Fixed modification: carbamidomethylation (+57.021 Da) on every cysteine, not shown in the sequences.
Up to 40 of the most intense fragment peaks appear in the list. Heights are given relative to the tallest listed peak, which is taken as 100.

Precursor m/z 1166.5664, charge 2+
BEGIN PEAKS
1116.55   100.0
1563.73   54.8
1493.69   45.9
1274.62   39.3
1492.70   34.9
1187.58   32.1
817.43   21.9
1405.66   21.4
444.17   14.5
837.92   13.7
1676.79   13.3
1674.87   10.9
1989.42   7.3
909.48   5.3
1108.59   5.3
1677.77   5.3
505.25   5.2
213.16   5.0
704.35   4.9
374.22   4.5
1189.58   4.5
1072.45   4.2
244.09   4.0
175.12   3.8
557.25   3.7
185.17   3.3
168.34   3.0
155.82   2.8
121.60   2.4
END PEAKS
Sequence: LVAEDQLASMSAPSDIQAMQAR, probability 99%
Chemical formula: C96H162N28O35S2; Monoisotopic mass: 2331.1199 Da; Precursor error: -0.7 ppm; Intensity explained: 77%; Backbone bonds with an ion: 13 of 21; Precursor neutral mass: 2331.118 Da
Explained peaks:
mz,ion
175.12,y1
374.22,y3
505.25,y4
704.35,y6
817.43,y7
1116.55,y10
1187.58,y11
1274.62,y12
1405.66,y13
1492.70,y14
1563.73,y15
1676.79,y16
213.16,b2
909.48,b9-H2O
185.17,a2
244.09,internal DQ
444.17,internal AEDQ

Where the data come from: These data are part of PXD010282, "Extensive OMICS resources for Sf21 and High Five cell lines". Species listed for the study: Spodoptera frugiperda and Trichoplusia ni. Recorded for this sample: strain: High Five; material: cells; extract: tryptic peptides, high pH reversed-phase prefractionated; method: MaxQuant Andromeda peak list, HCD FTMS. The sample was digested using trypsin. Fragments with a clear isotope pattern were recalculated as singly charged ions.